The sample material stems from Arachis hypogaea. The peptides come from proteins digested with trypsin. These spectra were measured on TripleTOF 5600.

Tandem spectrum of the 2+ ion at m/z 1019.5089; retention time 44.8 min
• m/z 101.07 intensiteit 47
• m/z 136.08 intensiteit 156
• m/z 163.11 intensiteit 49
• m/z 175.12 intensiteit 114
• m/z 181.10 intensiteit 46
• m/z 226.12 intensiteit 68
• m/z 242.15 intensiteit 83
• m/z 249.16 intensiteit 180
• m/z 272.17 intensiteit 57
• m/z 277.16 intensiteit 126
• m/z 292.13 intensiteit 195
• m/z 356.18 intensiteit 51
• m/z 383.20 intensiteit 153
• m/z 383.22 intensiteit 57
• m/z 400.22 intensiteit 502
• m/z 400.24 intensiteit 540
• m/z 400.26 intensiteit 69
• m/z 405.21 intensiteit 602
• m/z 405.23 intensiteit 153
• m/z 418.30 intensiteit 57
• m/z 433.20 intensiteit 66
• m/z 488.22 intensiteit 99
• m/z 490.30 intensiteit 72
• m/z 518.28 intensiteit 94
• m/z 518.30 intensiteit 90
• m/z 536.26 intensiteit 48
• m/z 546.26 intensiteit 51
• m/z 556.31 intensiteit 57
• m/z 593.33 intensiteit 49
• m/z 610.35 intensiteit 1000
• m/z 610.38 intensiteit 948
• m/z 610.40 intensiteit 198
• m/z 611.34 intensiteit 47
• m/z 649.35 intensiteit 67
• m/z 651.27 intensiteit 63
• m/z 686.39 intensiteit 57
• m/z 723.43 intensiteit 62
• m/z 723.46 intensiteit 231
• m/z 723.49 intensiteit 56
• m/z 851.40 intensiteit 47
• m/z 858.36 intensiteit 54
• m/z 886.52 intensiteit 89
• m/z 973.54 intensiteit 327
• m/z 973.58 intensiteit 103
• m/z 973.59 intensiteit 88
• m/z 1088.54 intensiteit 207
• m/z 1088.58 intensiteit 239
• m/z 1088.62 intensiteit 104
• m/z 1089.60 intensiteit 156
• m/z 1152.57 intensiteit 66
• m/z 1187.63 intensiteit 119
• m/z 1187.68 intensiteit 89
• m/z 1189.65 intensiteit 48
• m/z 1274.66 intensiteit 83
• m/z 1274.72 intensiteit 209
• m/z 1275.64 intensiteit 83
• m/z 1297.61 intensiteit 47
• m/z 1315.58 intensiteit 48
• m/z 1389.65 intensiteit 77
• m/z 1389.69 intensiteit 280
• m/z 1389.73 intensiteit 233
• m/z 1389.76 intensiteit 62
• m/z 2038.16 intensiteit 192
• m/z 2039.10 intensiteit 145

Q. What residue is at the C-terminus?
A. R, that is, arginine.

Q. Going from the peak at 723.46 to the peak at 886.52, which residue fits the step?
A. Taking the difference yields 163.06, in agreement with tyrosine (Y), residue mass 163.06.

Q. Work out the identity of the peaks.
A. 175.12 -> y1; 400.24 -> y3; 610.38 -> y5; 723.46 -> y6; 886.52 -> y7; 973.54 -> y8; 1088.58 -> y9; 1187.63 -> y10; 1274.66 -> y11; 1389.69 -> y12; 277.16 -> b2; 405.21 -> b3; 518.30 -> b4; 649.35 -> b5; 851.40 -> b7; 1152.57 -> b10; 1315.58 -> b11; 383.20 -> y3-NH3; 593.33 -> y5-NH3; 536.26 -> y9-NH3(2+); 1297.61 -> b11-H2O; 249.16 -> a2; 490.30 -> a4; 226.12 -> internal PQ; 242.15 -> internal QL; 292.13 -> internal YQ; 488.22 -> internal QLMD; 101.07 -> Imm-Q; 136.08 -> Imm-Y

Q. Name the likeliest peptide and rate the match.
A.
1) IYQLMDSVDSYIPIPQR | 99%